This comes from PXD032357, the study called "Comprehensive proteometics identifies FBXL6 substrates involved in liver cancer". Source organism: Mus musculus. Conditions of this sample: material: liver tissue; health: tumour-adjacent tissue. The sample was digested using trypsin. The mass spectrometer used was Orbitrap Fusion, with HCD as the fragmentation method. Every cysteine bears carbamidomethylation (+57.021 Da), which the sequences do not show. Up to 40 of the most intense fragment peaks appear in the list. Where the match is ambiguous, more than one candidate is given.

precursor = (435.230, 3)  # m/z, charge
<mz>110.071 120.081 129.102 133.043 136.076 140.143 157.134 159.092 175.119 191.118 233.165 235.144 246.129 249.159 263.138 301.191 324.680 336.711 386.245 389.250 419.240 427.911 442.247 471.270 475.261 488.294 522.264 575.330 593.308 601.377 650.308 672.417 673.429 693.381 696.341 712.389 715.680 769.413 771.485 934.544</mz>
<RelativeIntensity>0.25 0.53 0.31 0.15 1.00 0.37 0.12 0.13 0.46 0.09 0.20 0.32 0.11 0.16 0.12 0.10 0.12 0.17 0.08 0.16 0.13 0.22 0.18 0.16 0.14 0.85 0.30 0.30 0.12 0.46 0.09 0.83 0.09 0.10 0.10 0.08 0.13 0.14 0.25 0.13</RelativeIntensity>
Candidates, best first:
#1 FICPPNRPFR (very strong, 99%)
Mods: only the fixed ones
Formula: C60H90N18O13S
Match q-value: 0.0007
Protein: Prolow-density lipoprotein receptor-related protein 1 (Lrp1, Q91ZX7)
Position in protein: 3694-3703
Peak assignments:
F immonium	120.081
C(cam) immonium	133.043
y1	175.119
a2	233.165
y3	419.240
y7++	442.247
y8++	522.264
y6-NH3	769.413
Probable second peptide in the scan: KKLYCIYVAIGQKR, charge 4, m/z 435.76; its peaks: y4 488.294, y5 601.377, y6 672.417, y7 771.485, y8 934.544